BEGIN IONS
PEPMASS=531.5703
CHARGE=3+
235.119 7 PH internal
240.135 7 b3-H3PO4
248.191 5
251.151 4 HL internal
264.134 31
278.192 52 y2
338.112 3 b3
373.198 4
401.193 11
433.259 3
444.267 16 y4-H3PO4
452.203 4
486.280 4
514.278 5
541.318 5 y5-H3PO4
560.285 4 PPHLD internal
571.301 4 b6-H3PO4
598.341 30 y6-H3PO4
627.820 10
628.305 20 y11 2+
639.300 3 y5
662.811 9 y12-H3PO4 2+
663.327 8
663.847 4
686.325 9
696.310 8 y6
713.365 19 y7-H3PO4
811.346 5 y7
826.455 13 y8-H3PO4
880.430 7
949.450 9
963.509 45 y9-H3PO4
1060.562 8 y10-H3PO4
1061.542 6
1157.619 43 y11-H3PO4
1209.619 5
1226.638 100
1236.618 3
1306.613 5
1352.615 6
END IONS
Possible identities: {"AVS[Phospho]PPHLDGPPS[Phospho]PR[Label:13C(6)]": 0.99}
Modified residues: phosphorylation on S3, phosphorylation on S12 and a heavy SILAC label on R14; Elemental formula: C57[13C]6H101N19O25P2; Precursor mass error: -0.1 ppm; Explained intensity: 56%; From protein: Protein PML (PML, P29590); Protein positions: 516-529; Organism: Homo sapiens; Stretches of unproven order: A1-S3, P4-L7, P10-S12, P13-R14

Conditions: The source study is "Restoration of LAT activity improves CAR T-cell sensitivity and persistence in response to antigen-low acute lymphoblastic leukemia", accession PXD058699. Taxon: Homo sapiens. The digest was prepared with trypsin. Acquired on Q Exactive HF-X. Peaks come from MaxQuant's processed lists, in which most multiply charged fragments are given as 1+.